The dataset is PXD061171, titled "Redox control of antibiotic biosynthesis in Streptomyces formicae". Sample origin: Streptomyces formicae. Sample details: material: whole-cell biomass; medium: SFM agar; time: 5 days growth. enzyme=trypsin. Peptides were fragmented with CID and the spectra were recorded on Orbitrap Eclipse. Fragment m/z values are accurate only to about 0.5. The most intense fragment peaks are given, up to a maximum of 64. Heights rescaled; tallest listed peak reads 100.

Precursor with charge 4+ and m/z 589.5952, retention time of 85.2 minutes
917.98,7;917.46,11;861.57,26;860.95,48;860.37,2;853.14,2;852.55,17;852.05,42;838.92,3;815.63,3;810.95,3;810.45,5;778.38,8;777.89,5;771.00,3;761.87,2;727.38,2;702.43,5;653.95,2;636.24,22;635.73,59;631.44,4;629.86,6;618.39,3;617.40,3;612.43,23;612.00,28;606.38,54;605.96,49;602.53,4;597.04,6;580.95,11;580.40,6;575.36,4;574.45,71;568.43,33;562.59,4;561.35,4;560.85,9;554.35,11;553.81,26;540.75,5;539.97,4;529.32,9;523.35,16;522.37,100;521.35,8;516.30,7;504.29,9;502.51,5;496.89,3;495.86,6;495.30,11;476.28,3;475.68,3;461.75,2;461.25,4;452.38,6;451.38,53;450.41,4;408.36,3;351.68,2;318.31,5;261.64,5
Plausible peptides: {"(tmtpro)-VIQGLSM(ox)AIDRDTIAK(tmtpro)": "99%"}
PTMs: a TMTpro tag on the N-terminus, oxidation on M7 and a TMTpro tag on K16
Chemical formula: C90[13C]14H181N23[15N]4O31S
Monoisotopic mass: 2354.3489 Da
Precursor mass error: +1.2 ppm
Explained intensity: 40%
Backbone bonds with an ion: 7 of 15
Protein's organism: Streptomyces formicae
Order not fixed by the main ion series: V1-G4, S6-M7, I9-T13
Peak labels: y(1) = 451.38, y(2) = 522.37, y(3) = 635.73, y(9)^2+ = 653.95, y(11)^2+ = 771.00, b(4) = 702.43, b(5) = 815.63, b(8)^2+ = 560.85, b(13)^2+ = 860.95, b(14)^2+ = 917.46, b(13)-H2O^2+ = 852.05, y(6)^2+ or y(2)-H2O = 504.29, y(1) M+1 = 452.38, y(2) M+1 = 523.35